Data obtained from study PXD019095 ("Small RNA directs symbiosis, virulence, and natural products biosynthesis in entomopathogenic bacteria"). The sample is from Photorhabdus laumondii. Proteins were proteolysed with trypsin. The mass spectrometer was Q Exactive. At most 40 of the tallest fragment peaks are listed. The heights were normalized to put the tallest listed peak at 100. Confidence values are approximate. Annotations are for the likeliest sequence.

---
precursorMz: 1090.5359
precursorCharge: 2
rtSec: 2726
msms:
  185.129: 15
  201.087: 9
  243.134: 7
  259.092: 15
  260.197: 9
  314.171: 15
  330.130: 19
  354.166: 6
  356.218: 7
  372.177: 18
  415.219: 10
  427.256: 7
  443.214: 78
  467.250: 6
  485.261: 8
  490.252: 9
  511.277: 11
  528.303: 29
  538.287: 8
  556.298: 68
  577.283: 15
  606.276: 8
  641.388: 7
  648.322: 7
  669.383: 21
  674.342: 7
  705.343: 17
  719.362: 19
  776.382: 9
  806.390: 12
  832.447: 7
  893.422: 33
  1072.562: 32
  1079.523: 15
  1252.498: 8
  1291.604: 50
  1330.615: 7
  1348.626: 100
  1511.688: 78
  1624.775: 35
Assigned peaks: 1348.626 is y14, 1511.688 is y15, 443.214 is b4, 556.298 is b5, 1291.604 is y13, 1624.775 is y16, 893.422 is y9, 528.303 is a5, 669.383 is b6, 330.130 is internal AEE, 372.177 is internal EEI, 705.343 is y7, 259.092 is internal EE, 314.171 is b3, 185.129 is b2, 577.283 is y5, 1079.523 is y11, 806.390 is y8, 415.219 is a4, 260.197 is y2, 201.087 is internal AE, 490.252 is y4, 538.287 is b5-H2O, 485.261 is internal EEII, 832.447 is b7, 648.322 is y6, 1330.615 is y14-H2O, 641.388 is a6, 356.218 is internal EII, 243.134 is internal EI, 354.166 is internal EEI-H2O
Interpretation: LAEEIIYGPDSVSTGASN[Deamidated]DIK
Match probability: 0.95
PTMs: deamidation on N18 | Elemental formula: C94H150N22O37 | Error: +1.8 ppm | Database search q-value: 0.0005 | Protein: ATP-dependent zinc metalloprotease FtsH (ftsH, A0A6L9JP09) | Protein's organism: Photorhabdus laumondii | Order not fixed by the main ion series: L1-A2, P9-D10, S11-V12, N18-D19, I20-K21